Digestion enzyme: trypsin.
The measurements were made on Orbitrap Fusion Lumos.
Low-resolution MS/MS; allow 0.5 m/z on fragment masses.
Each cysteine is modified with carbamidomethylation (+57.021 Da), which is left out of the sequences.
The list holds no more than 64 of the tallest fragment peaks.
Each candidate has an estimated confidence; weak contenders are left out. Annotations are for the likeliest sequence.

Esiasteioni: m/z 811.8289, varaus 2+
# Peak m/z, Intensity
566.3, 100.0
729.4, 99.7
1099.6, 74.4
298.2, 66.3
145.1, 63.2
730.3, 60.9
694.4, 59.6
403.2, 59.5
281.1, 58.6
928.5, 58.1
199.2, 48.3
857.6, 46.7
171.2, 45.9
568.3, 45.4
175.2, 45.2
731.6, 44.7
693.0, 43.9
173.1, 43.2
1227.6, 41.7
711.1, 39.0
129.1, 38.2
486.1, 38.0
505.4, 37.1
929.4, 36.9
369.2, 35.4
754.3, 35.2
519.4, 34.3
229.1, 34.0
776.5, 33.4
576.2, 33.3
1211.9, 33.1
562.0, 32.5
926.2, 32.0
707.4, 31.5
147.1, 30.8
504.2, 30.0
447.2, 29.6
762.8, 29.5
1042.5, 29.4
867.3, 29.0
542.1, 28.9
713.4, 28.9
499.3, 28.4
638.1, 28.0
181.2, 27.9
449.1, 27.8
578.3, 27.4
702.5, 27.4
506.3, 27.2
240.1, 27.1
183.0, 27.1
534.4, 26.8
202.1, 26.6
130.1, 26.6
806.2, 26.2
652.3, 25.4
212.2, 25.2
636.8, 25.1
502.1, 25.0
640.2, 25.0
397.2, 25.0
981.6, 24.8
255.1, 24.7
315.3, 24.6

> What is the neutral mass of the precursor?
1621.643 Da, where the mass equals 2 times (m/z − 1.00728).

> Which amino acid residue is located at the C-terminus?
Arginine, symbol R.

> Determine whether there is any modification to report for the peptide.
Yes. Mods: phosphorylation on S3.

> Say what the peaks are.
175.2 y1 +R, 403.2 y3 +NN, 566.3 y4 +Y, 729.4 y5 +Y, 928.5 y7 +AQ, 1042.5 y8 +N, 1099.6 y9 +G, 1227.6 y10 +Q, 229.1 b2 +NN, 212.2 b2-17, 298.2 b3-98, 762.8 p-98(2+), 730.3 y5 iso1, 929.4 y7 iso1

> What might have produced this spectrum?
NNS(ph)QGNAQYYNNR
Confidence in the match: confident, 99%